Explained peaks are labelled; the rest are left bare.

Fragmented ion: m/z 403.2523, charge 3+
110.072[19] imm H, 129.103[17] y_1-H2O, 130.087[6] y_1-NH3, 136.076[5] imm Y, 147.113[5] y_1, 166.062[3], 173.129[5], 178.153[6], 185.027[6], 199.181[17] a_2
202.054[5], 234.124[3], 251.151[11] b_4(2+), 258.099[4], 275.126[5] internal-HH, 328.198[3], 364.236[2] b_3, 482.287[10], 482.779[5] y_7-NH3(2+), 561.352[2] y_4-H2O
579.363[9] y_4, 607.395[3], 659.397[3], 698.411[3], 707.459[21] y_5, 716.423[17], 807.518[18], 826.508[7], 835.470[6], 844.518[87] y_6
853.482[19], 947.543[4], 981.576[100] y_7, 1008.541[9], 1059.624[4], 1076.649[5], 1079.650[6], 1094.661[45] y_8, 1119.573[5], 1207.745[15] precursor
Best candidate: LLHHKRIYK - 0.99
Share of listed intensity explained: 71%
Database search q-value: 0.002
Species: Homo sapiens
Precursor neutral mass: 1206.735 Da

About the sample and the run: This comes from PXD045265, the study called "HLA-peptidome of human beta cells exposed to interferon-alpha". Sample organism: Homo sapiens. Immunopeptidomics of the human ECN90 beta-cell line, resting or exposed to interferon-alpha, to see how the cytokine changes the HLA class I peptide repertoire. Only interferon-alpha-treated runs are present in this subset, with biological replicates split into odd and even HPLC fractions. The sample: strain: ECN90 beta-cell line; material: pancreatic beta cells; treatment: interferon-alpha; fraction: even HPLC fractions pool. No digest: the peptides were measured without adding a protease. The measurements were made on Q Exactive HF.